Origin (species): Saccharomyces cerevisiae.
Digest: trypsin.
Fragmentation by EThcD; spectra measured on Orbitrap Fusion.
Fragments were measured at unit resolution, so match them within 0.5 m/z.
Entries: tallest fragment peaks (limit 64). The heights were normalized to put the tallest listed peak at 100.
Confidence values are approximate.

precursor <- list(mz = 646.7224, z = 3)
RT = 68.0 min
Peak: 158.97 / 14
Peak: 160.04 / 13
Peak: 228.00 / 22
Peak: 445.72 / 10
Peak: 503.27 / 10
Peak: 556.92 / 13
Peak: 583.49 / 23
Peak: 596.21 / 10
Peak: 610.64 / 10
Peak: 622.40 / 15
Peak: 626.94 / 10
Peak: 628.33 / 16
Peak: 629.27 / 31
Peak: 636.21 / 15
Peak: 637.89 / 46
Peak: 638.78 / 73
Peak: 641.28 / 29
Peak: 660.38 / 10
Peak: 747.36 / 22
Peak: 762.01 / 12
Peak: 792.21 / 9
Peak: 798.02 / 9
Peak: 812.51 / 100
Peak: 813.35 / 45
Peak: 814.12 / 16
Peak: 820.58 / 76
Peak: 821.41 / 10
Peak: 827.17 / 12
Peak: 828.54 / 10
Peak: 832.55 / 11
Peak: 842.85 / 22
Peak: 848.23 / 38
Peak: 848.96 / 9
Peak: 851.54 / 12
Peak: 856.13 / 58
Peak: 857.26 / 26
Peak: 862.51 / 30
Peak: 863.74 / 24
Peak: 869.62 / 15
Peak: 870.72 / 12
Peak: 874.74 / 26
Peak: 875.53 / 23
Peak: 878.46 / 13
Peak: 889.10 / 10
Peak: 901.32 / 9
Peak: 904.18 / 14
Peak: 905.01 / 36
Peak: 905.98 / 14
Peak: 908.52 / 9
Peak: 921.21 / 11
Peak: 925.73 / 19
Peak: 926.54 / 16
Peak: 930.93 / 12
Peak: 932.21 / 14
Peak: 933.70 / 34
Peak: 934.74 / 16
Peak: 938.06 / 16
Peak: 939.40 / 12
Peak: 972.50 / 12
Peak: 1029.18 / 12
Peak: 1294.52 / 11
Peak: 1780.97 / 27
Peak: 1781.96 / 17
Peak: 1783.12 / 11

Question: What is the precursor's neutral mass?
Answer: 1937.145 Da, calculated as (m/z − 1.00728) × 3.

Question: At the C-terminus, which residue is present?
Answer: Residue: arginine (R).

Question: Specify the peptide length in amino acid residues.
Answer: Length: 17 residues.

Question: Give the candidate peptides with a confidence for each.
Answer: NIAFPELVTPVIISLRR - fairly confident, 85%

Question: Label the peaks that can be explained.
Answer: {"z1": 158.97, "b2": 228.00, "z5": 628.33, "parent-NH3 3+": 641.28, "y13 2+": 747.36, "z14 2+": 812.51, "y14 2+": 820.58, "z15 2+": 848.23, "y15 2+": 856.13, "c8": 901.32, "z16 2+": 905.01, "c16": 1780.97}